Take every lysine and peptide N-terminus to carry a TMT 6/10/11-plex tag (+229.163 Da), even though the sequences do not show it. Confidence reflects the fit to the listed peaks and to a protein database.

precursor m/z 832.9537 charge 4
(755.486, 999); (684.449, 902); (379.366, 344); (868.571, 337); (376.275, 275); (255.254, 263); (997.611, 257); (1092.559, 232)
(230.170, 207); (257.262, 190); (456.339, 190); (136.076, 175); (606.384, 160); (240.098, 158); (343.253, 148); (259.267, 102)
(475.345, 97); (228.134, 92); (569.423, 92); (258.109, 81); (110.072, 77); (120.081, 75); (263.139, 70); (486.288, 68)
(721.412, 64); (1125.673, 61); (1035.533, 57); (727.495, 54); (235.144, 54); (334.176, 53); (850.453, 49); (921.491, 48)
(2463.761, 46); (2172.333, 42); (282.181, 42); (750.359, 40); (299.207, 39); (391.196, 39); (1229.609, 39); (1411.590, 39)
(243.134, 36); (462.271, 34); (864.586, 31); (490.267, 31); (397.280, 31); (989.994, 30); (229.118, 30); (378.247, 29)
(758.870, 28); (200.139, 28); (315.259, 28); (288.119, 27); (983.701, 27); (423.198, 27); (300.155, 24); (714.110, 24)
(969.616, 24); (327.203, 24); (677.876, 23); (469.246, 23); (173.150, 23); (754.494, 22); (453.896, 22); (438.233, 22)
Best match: LILDAIEQVGGIYVVTADHGNAEDMVK - high, 99%
Monoisotopic mass: 3327.7790 Da
Mass error: +2.0 ppm
Matched intensity: 76%
Organism: Pisum sativum
Precursor neutral mass: 3327.786 Da
Order not fixed by the main ion series: V9-V15, T16-D18
Fragment matches: 110.072 imm(H), 136.076 imm(Y), 200.139 int. QV-CO, 228.134 int. QV, 229.118 int. LD, 230.170 tag ion, 235.144 int. YV-CO, 240.098 int. EQ-H2O, 243.134 int. IE, 258.109 int. EQ, 263.139 int. YV, 288.119 int. TAD, 300.155 int. LDA, 315.259 a1, 327.203 int. VGGI, 334.176 int. GIY, 343.253 b1, 376.275 y1, 391.196 int. GGIY, 456.339 b2, 475.345 y2, 569.423 b3, 606.384 y3, 684.449 b4, 721.412 y4, 727.495 a5, 750.359 y12-NH3²⁺, 755.486 b5, 758.870 y12²⁺, 850.453 y5, 868.571 b6, 921.491 y6, 969.616 a7, 997.611 b7, 1035.533 y7, 1092.559 y8, 1125.673 b8, 1229.609 y9

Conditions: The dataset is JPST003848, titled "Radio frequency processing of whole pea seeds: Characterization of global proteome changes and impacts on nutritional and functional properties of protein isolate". The material is from Lathyrus oleraceus subsp. oleraceus. Conditions of this sample: material: seed protein isolate. Digestion protease: trypsin. Instrument used: Q Exactive.